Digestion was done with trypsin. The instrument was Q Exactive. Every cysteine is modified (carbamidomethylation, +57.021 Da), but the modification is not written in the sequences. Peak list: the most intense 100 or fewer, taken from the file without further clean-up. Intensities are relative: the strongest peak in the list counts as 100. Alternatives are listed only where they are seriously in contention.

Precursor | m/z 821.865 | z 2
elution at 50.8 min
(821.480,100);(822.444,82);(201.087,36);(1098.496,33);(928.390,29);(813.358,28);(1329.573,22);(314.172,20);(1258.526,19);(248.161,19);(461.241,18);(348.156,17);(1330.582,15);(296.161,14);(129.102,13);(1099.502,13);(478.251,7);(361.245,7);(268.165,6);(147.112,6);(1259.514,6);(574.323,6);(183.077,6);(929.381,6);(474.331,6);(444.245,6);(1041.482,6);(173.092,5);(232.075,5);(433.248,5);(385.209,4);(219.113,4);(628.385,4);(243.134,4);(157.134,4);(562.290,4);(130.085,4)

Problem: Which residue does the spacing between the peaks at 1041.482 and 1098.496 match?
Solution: Here the gap is 57.014, a match for glycine (G) with its residue mass of 57.021.

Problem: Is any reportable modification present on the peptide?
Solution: Modifications to report: none.

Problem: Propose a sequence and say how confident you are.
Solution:
- EAIACGIDGYDTETK	0.99

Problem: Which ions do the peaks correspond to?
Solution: 147.112 = y1 +K, 248.161 = y2 +T, 478.251 = y4 +TE, 813.358 = y7 +GYD, 928.390 = y8 +D, 1041.482 = y9 +I, 1098.496 = y10 +G, 1258.526 = y11 +C, 1329.573 = y12 +A, 201.087 = b2 +EA, 314.172 = b3 +I, 385.209 = b4 +A, 129.102 = y1-H2O, 130.085 = y1-NH3, 183.077 = b2-H2O, 296.161 = b3-H2O, 173.092 = a2, 232.075 = internal AC, 1099.502 = y10+i, 1330.582 = y12+i

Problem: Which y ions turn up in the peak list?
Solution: y1, y2, y4, y7, y8, y9, y10, y11 and y12.

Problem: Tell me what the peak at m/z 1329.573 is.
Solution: m/z 1329.573: y12, the last 12 residues (ACGIDGYDTETK), charge 1+.